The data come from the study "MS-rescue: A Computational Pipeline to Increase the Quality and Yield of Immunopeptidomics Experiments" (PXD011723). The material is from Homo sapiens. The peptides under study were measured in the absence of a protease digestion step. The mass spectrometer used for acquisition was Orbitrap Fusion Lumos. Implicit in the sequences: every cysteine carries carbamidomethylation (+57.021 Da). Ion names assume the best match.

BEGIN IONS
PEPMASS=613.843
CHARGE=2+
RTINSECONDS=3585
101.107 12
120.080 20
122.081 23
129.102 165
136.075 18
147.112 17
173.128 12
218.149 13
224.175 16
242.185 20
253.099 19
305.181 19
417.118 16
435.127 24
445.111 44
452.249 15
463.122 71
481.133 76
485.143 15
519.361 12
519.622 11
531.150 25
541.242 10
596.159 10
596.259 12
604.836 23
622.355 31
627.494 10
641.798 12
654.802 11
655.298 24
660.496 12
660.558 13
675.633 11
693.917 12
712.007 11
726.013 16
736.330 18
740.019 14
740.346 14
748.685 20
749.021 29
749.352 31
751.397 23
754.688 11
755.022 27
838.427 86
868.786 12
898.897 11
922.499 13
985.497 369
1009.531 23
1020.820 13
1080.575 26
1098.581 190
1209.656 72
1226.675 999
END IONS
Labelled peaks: 101.107 [a1], 120.080 [imm F], 129.102 [y1-18], 147.112 [y1], 218.149 [y2], 224.175 [b2-18], 242.185 [b2], 305.181 [y3], 452.249 [y4], 604.836 [p-18^2], 622.355 [y6], 751.397 [y7], 838.427 [y8], 922.499 [b8], 985.497 [y9], 1009.531 [b9], 1080.575 [b10], 1098.581 [y10], 1226.675 [p]
Peptide: KLFSEGLFSAK (99%)
Calculated mass: 1225.6707 Da
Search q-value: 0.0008
From protein: GTPase-activating protein and VPS9 domain-containing protein 1 (GAPVD1, Q14C86)
Organism: Homo sapiens
Residues whose order the peaks leave open: G6-L7